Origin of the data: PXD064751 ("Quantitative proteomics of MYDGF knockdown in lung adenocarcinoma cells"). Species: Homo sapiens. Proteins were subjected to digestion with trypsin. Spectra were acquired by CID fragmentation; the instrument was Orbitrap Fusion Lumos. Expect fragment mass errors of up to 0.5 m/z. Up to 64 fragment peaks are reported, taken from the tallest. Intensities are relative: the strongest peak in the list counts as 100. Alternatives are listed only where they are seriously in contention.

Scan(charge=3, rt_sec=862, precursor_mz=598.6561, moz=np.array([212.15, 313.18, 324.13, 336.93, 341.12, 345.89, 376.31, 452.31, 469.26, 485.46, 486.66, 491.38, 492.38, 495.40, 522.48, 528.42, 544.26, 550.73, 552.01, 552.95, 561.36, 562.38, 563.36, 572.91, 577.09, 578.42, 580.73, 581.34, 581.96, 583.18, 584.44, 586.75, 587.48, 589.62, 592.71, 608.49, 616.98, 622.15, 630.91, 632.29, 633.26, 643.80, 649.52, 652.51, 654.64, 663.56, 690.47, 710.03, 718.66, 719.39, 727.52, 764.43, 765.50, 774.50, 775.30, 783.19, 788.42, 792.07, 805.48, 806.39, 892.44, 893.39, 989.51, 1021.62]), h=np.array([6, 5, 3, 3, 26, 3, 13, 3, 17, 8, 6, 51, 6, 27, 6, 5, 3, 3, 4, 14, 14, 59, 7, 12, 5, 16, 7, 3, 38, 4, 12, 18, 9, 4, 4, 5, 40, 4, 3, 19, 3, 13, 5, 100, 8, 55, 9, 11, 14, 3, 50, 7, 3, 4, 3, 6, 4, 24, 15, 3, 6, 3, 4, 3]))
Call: (tmt)-EMAQRMEQANK(tmt) (confidence 40%)
Observed mass: 1792.946 Da
Assignments:
* 376.31 = y1
* 561.36 = y3 or b3
* 616.98 = b8 2+ or y8 2+
* 643.80 = b9-H2O 2+ or y9-H2O 2+
* 652.51 = b9 2+ or y9 2+
* 710.03 = b10 2+
* 718.66 = y10 2+